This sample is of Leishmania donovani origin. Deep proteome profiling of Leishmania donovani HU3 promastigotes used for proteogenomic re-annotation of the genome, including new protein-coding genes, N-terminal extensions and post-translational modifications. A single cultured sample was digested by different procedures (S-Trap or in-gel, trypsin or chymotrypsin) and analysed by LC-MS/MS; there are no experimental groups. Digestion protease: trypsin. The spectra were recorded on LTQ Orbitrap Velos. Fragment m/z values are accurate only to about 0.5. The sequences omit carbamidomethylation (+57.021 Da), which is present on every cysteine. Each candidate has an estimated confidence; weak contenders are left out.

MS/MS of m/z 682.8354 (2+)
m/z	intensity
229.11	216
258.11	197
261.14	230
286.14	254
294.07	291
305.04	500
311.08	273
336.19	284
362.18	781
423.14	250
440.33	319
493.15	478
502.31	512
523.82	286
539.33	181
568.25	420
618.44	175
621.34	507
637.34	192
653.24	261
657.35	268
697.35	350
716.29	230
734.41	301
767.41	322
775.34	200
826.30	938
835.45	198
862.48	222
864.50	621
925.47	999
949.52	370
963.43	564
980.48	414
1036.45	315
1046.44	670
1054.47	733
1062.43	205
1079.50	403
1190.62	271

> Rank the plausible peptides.
NPVEVEEYMVR
Match confidence: 99%

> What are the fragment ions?
925.47 y7+
826.30 y6+
1054.47 y8+
568.25 y4+
697.35 y5+
440.33 b4+
294.07 b3-NH3+
311.08 b3+
1190.62 b10+
423.14 b4-NH3+
539.33 b5+